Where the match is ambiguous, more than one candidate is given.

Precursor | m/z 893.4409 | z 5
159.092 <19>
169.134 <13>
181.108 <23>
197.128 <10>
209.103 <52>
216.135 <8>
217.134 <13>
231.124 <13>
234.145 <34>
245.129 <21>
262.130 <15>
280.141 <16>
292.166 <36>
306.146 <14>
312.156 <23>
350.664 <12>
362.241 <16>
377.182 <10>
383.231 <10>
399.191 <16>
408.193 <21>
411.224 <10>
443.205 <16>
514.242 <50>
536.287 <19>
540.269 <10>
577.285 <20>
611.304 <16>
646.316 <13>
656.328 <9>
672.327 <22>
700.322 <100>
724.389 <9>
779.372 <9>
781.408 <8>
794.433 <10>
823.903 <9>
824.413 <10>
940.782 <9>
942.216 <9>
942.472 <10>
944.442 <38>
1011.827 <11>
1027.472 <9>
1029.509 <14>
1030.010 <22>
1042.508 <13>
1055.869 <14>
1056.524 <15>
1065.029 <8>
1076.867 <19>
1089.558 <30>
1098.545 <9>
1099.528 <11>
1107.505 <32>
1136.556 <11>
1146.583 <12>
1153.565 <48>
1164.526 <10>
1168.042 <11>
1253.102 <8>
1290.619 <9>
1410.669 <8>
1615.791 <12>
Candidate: HAAYAWPFYKPVDVEALGLHDYC[Carbamidomethyl]DIIKHPM[Oxidation]DMSTIKSK
Estimated confidence: weak, 60%
Not ruled out: HAAYAWPFYKPVDVEALGLHDYC[Carbamidomethyl]DIIKHPMDM[Oxidation]STIKSK, very weak, 25%
From protein: Bromodomain-containing protein 4 (BRD4, O60885) | Taxon: Homo sapiens
Peak labels (first sequence):
b6: 700.322
b2: 209.103
b5: 514.242
y10: 1153.565
b8: 944.442
internal YK: 292.166
y2: 234.145
b9: 1107.505
y10-64: 1089.558
a2: 181.108
internal PVD: 312.156
a6: 672.327
internal PFY: 408.193
internal PF: 245.129
y10^2: 577.285
immonium W: 159.092
y28^3: 1076.867
internal PFYK: 536.287
b3: 280.141
b7^2: 399.191
y3: 362.241
b4: 443.205
internal PVDVEA: 611.304
b3-18: 262.130
internal AAY: 306.146
internal PV-28: 169.134
internal PF-28: 217.134
b6^2: 350.664
y19^2: 1168.042
b29^3: 1136.556
y18^2: 1099.528
internal AAYA: 377.182
internal PVDV: 411.224
internal PV: 197.128
internal PVDVE: 540.269
y11: 1290.619
b7-18: 779.372
b36^3: 1410.669
y21^2: 1253.102
y2-18: 216.135

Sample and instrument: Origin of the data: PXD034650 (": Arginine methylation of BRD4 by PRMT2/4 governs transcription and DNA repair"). The origin of the sample is Homo sapiens. Sample details: strain: HEK293T; material: Myc-BRD4 immunoprecipitate gel band; genotype: overexpression of Myc-BRD4. Peptides were generated by digestion with trypsin. How were the spectra acquired? On Orbitrap Fusion Lumos, using HCD.